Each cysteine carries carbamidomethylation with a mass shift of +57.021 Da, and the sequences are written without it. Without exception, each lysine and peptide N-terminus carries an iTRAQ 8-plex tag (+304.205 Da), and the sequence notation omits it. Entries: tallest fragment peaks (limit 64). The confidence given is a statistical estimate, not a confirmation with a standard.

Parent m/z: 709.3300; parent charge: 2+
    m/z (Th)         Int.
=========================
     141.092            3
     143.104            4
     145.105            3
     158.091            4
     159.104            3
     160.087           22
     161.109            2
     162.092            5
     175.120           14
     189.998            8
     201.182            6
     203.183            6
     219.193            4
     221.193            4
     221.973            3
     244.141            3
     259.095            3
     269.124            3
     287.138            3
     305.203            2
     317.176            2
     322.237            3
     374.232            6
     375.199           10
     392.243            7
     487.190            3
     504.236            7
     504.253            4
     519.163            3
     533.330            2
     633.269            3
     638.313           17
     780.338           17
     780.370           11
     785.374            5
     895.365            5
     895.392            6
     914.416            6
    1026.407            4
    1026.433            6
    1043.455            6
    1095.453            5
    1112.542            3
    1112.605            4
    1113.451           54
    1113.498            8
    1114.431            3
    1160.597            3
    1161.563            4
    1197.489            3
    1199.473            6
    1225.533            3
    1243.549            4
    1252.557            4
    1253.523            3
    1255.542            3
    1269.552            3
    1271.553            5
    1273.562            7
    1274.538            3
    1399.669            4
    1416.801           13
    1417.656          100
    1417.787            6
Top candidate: SMDFEEAER (prob. 0.99)
Chemical formula: C52[13C]7H92N15[15N]O22S
Precursor mass error: -3.1 ppm
Protein match: Thioredoxin-like protein 1 (Txnl1, Q8CDN6)
Species: Mus musculus
Order not shown by the fragments: A7-E8
Interpreted peaks: 175.120 = y1+, 375.199 = y3+, 504.236 = y4+, 780.338 = y6+, 895.392 = y7+, 1026.433 = y8+, 392.243 = b1+, 638.313 = b3+, 785.374 = b4+, 914.416 = b5+, 1043.455 = b6+, 1243.549 = b8+, 158.091 = y1-NH3+, 287.138 = y2-NH3+, 1225.533 = b8-H2O+, 1417.656 = parent+

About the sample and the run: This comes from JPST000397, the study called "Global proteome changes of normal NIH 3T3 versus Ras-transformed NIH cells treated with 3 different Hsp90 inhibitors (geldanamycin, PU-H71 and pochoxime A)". Taxonomy: Mus musculus. The sample was digested using trypsin. Acquisition instrument: TripleTOF 5600.